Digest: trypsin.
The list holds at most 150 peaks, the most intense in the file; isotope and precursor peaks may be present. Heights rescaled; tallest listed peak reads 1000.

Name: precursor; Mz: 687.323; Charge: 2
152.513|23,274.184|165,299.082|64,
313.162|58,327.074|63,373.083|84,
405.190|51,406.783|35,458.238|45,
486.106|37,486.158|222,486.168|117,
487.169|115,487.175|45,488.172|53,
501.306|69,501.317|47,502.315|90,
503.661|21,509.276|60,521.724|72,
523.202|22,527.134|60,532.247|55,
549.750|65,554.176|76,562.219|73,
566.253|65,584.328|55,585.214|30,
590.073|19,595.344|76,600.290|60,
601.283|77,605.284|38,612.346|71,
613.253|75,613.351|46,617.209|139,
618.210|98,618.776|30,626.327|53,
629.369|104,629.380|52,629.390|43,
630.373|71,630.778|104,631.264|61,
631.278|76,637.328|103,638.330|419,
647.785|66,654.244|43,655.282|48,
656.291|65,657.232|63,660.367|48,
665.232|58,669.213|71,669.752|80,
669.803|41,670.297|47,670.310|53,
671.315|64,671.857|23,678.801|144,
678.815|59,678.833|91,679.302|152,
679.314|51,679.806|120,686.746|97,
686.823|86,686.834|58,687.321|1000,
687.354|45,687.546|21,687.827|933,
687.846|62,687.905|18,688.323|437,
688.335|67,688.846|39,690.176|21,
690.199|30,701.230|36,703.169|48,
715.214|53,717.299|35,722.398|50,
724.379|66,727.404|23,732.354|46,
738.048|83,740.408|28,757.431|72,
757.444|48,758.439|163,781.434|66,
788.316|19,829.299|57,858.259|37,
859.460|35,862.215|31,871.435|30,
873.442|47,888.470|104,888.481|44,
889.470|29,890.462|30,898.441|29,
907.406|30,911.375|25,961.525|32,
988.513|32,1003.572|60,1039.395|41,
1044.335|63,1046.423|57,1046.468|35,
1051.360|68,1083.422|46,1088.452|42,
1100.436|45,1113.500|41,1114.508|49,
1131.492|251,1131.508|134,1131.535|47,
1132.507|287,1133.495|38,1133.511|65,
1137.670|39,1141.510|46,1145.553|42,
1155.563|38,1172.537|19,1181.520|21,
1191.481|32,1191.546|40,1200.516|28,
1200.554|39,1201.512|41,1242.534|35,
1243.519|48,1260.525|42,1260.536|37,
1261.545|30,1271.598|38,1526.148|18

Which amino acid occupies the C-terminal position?
Arginine, R.

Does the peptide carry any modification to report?
Yes, the peptide carries phosphorylation on Y3.

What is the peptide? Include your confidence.
IEY[+79.9663]MQQNLVR
Confidence: confident, 99%
Other possibilities: nothing close

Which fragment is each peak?
y2 +VR (274.184); y4 +NL (501.317); y5 +Q (629.369); y6 +Q (757.431); y7 +M (888.470); y8 +Y[+79.9663] (1131.508); y8^2 (566.253); y9 +E (1260.536); y9^2 (630.778); b3 +IEY[+79.9663] (486.168); b4 +M (617.209); b8 (1100.436); y5-17 (612.346); y6-17 (740.408); y7-17 (871.435); y9-18 (1242.534); y9-17 (1243.519); b8-17 (1083.422); b9-18 (1181.520); parent-98^2 (638.330); parent-17^2 (678.801); parent^2 (687.321); b3 iso1 (487.175); y5-17 iso1 (613.351); b4 iso1 (618.210); y5 iso1 (630.373); y9^2 iso1 (631.278); parent-17^2 iso1 (679.302); parent-17^2 iso2 (679.806); parent^2 iso1 (687.827); parent^2 iso2 (688.323); y7 iso1 (889.470); y9 iso1 (1261.545)

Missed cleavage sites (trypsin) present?
Zero.